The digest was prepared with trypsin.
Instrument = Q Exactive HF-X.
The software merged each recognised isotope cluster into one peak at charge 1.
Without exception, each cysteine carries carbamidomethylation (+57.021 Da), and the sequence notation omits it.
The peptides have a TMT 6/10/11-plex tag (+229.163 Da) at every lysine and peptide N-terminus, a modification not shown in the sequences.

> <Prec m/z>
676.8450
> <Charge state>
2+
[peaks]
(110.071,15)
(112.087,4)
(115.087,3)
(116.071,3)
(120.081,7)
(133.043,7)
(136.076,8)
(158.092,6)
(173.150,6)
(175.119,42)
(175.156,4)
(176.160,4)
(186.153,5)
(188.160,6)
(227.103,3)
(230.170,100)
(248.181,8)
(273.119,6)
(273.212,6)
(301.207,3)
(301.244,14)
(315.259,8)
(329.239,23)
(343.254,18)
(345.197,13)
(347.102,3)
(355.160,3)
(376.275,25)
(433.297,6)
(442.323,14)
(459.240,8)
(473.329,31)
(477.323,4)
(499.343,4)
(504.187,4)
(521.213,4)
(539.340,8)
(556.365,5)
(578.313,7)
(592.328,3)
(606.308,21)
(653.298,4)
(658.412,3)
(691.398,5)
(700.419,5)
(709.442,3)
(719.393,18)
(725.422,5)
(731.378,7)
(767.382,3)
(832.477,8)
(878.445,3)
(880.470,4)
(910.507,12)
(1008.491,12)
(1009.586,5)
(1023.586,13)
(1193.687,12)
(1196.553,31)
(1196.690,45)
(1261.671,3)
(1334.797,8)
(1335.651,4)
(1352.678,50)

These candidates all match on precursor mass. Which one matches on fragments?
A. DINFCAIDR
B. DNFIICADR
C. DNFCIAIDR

Answer: B

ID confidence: secure
Peak identities: imm R-NH3 112.09, imm F 120.08, imm C(cam) 133.04, y1-NH3 158.09, y1 175.12, tag ion 230.17, y2-NH3 273.12, b1 345.20, internal CAD 347.10, b2 459.24, y4-NH3 504.19, y4 521.21, a3 578.31, b3 606.31, a4 691.40, b4 719.39, b5 832.48, y8 1008.49, parent 1352.68